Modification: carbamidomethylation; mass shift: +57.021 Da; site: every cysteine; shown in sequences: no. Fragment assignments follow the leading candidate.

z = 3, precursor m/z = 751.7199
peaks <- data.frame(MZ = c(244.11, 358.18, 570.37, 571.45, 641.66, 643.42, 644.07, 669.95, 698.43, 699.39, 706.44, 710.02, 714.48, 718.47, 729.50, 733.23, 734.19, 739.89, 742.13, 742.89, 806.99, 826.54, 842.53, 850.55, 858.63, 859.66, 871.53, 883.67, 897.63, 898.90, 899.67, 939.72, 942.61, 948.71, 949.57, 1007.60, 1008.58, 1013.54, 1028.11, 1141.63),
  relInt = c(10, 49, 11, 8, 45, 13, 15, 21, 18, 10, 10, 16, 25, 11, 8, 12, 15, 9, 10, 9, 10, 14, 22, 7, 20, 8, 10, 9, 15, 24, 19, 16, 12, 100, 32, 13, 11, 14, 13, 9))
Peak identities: y2 +PK 244.11 | y3 +N 358.18 | y5 +LV 570.37 | y6 +A 641.66 | y7 +G 698.43 | y9 +AG 826.54 | y10 +A 897.63 | b9 729.50 | b11 +AA 871.53 | b12 +A 942.61 | b13 +A 1013.54 | b15 +GA 1141.63 | b17^2+ +GS 643.42 | b19^2+ +AA 714.48 | b22^2+ +AGG 806.99 | b23^2+ +A 842.53 | b24^2+ +L 898.90 | b25^2+ +V 948.71 | y18-18^2+ 718.47 | b18-18^2+ 669.95 | b25-18^2+ 939.72 | y7 iso1 699.39
Candidate peptides:
1. QAAASASAAAAAAGAGSAAAGGALVNPK 90%
PTMs: none
Elemental formula: C93H157N31O34
Explained intensity: 66%
Backbone bonds with an ion: 14 of 27
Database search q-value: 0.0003
Taxon: Chlamydomonas reinhardtii
Order not shown by the fragments: Q1-A9, G14-A15, G16-S17, A20-G21, P27-K28

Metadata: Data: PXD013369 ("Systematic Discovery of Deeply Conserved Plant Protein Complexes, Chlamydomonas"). Taxonomy: Chlamydomonas reinhardtii. The digestion used trypsin. Low-resolution MS/MS; allow 0.5 m/z on fragment masses.